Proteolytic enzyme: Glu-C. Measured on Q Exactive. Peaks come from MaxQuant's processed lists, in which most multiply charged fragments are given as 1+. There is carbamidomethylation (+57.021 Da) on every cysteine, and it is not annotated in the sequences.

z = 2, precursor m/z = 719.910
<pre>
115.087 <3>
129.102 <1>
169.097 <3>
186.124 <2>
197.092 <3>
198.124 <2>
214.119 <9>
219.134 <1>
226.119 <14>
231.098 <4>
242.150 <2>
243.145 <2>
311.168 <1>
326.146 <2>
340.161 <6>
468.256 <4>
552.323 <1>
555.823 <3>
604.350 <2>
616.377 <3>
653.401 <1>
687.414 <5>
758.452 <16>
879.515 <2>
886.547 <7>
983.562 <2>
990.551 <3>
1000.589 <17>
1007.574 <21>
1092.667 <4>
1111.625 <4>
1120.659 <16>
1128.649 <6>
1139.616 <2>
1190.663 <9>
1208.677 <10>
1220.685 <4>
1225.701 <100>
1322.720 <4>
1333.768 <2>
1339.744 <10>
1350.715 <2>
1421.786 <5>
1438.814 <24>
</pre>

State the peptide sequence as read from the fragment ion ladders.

Precursor m/z 719.910 at 2+ works out to 1437.805 Da neutral mass.

With water plus a proton (19.018) as the starting point, the y ladder from the C-terminus reads:
y2 219.134: +200.116 = tentatively L/I + S, or T + V, order unknown
y 616.377: +397.243 = a gap, not read here
y 687.414: +71.037 = A
y 758.452: +71.038 = A
y 886.547: +128.095 = K
y 1000.589: +114.042 = N
y 1128.649: +128.060 = Q
y 1225.701: +97.052 = P
y 1339.744: +114.043 = N
Difference between MH+ and the last y ion: 99.07 = V

Beginning at a proton (1.007), read the b ions from the N-terminus:
b2 214.119: +213.112 = tentatively G + R, or N + V, order unknown
b3 311.168: +97.049 = P
b 1220.685: +909.517 = a gap, not read here
b 1333.768: +113.083 = L/I
Going from the last b ion to the whole peptide (MH+ minus water): 87.03 = S

Result: VNPQNKAA[gap 397.243]LS, incomplete where a mass is shown. Read L as L or I.

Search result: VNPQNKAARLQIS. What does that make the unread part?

397.243 = RLQ (calculated 397.244)
The whole peptide comes to 1437.805 Da, against 1437.805 measured.

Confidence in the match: 0.99
Assignments:
mz,ion
219.134,y2
616.377,y5
687.414,y6
758.452,y7
886.547,y8
1000.589,y9
1128.649,y10
1225.701,y11
1339.744,y12
214.119,b2
311.168,b3
1220.685,b11
1333.768,b12
983.562,y9-17
1111.625,y10-17
555.823,y10-18^2
1208.677,y11-17
604.350,y11-18^2
1322.720,y12-17
197.092,b2-17
186.124,a2
1438.814,p
198.124,int(PQ-28)
226.119,int(PQ)
242.150,int(LQ)
243.145,int(NK)
340.161,int(NPQ)
468.256,int(PQNK)